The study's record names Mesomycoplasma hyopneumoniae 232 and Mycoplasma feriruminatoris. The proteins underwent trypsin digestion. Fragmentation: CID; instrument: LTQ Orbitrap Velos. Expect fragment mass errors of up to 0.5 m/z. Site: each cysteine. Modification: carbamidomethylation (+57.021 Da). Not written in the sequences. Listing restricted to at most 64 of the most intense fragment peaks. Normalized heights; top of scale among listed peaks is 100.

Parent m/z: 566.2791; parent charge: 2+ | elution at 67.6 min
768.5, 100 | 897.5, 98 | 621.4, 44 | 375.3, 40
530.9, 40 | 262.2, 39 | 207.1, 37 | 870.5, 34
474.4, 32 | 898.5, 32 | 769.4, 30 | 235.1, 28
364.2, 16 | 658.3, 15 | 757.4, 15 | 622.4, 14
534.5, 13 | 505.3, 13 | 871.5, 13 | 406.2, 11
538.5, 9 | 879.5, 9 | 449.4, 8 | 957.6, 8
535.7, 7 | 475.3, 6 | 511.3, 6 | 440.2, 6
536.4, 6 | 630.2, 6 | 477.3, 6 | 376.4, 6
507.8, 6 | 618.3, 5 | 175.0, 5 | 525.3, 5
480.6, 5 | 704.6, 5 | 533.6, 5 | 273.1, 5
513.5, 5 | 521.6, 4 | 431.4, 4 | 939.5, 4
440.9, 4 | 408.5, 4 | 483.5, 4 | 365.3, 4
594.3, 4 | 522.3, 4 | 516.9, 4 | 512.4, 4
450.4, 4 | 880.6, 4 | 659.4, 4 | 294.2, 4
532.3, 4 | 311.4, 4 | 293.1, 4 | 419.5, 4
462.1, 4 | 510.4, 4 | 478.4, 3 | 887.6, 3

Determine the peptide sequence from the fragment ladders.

Neutral precursor mass: 1130.544 Da, from m/z 566.2791 at charge 2+.

Reading from the C-terminal end, the y series starts at water plus a proton (19.018):
y1 175.0: +156.0 = R
y2 262.2: +87.2 = S
y3 375.3: +113.1 = L/I
y4 474.4: +99.1 = V
y5 621.4: +147.0 = tentatively F, or M(+15.99)
y6 768.5: +147.1 = F
y7 897.5: +129.0 = E
From the last y ion to the whole peptide (MH+): 234.1 = possibly A + Y, or F + S, or H + P, or M(+15.99) + S (order not shown)

With a proton (1.007) as the starting point, the b ladder from the N-terminus reads:
b2 235.1: +234.1 = possibly A + Y, or F + S, or H + P, or M(+15.99) + S (order not shown)
b3 364.2: +129.1 = E
b4 511.3: +147.1 = F
b5 658.3: +147.0 = tentatively F, or M(+15.99)
b6 757.4: +99.1 = V
b7 870.5: +113.1 = L/I
b8 957.6: +87.1 = S
How far from the last b ion to MH+ minus water? 155.9 = R

The steps fix {234.1}EF{147.0}VLSR, where a mass stands for residues that they leave open. L is written for L/I.

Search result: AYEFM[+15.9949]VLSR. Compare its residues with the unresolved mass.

Gap 234.1 -> AY (234.100)
Gap 147.0 -> M[+15.9949] (147.035)
Its calculated mass is 1130.543 Da, and the precursor gives 1130.544.

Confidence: 0.99
Matched peaks: 175.0 = y1; 207.1 = a2; 235.1 = b2; 262.2 = y2; 364.2 = b3; 365.3 = b3 isotope; 375.3 = y3; 376.4 = y3 isotope; 474.4 = y4; 475.3 = y4 isotope; 511.3 = b4; 530.9 = y8(2+); 621.4 = y5; 622.4 = y5 isotope; 658.3 = b5; 659.4 = b5 isotope; 757.4 = b6; 768.5 = y6; 769.4 = y6 isotope; 870.5 = b7; 871.5 = b7 isotope; 879.5 = y7-18; 880.6 = y7-18 isotope; 897.5 = y7; 898.5 = y7 isotope; 939.5 = b8-18; 957.6 = b8